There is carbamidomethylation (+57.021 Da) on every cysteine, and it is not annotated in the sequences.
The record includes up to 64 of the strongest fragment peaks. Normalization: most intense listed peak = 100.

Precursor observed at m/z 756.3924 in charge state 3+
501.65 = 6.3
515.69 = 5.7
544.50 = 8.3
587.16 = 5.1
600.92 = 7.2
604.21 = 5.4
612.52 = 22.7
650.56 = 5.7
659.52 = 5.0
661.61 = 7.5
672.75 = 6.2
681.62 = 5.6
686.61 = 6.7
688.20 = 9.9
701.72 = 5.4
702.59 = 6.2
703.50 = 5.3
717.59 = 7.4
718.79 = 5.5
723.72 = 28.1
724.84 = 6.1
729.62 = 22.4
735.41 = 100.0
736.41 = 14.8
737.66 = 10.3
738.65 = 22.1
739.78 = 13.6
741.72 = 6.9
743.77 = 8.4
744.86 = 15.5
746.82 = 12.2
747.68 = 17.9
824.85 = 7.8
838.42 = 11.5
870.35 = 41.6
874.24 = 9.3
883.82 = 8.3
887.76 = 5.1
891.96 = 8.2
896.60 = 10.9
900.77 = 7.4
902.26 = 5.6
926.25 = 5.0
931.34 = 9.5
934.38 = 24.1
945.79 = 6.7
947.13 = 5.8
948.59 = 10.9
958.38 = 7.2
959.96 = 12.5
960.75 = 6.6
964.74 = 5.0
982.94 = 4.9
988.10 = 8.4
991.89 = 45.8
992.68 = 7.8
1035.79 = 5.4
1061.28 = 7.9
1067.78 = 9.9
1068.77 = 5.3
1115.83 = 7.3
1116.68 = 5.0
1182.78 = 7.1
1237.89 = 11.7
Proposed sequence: VWDKPIGPHGIGNFEVNLM[+15.9949]K - very high, 99%
Modifications: oxidation on M19; Order taken from the database: P5-P8, G12-N13, F14-E15, L18-M19
Labelled peaks:
501.65 = 6.3 = ?
515.69 = 5.7 = ?
544.50 = 8.3 = b10²⁺
587.16 = 5.1 = ?
600.92 = 7.2 = ?
604.21 = 5.4 = ?
612.52 = 22.7 = ?
650.56 = 5.7 = ?
659.52 = 5.0 = ?
661.61 = 7.5 = ?
672.75 = 6.2 = ?
681.62 = 5.6 = ?
686.61 = 6.7 = b13²⁺
688.20 = 9.9 = y12²⁺
701.72 = 5.4 = ?
702.59 = 6.2 = ?
703.50 = 5.3 = ?
717.59 = 7.4 = ?
718.79 = 5.5 = ?
723.72 = 28.1 = y19³⁺
724.84 = 6.1 = ?
729.62 = 22.4 = ?
735.41 = 100.0 = ?
736.41 = 14.8 = ?
737.66 = 10.3 = ?
738.65 = 22.1 = ?
739.78 = 13.6 = ?
741.72 = 6.9 = ?
743.77 = 8.4 = ?
744.86 = 15.5 = ?
746.82 = 12.2 = ?
747.68 = 17.9 = ?
824.85 = 7.8 = b15²⁺
838.42 = 11.5 = ?
870.35 = 41.6 = y16²⁺
874.24 = 9.3 = b16²⁺
883.82 = 8.3 = ?
887.76 = 5.1 = ?
891.96 = 8.2 = ?
896.60 = 10.9 = y7
900.77 = 7.4 = ?
902.26 = 5.6 = ?
926.25 = 5.0 = ?
931.34 = 9.5 = b17²⁺
934.38 = 24.1 = y17²⁺
945.79 = 6.7 = ?
947.13 = 5.8 = ?
948.59 = 10.9 = ?
958.38 = 7.2 = ?
959.96 = 12.5 = ?
960.75 = 6.6 = ?
964.74 = 5.0 = ?
982.94 = 4.9 = ?
988.10 = 8.4 = ?
991.89 = 45.8 = y18²⁺
992.68 = 7.8 = ?
1035.79 = 5.4 = ?
1061.28 = 7.9 = b19²⁺
1067.78 = 9.9 = y9
1068.77 = 5.3 = y9 isotope
1115.83 = 7.3 = ?
1116.68 = 5.0 = ?
1182.78 = 7.1 = ?
1237.89 = 11.7 = y11

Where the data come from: Organism(s): Selaginella moellendorffii. Conditions of this sample: run type: fraction series; material: green tissue; extract: native protein extract, size exclusion chromatography; fraction: SEC fraction 30. The protease here was trypsin. Mass spectrometer: Orbitrap Fusion Lumos. Fragment m/z values are accurate only to about 0.5.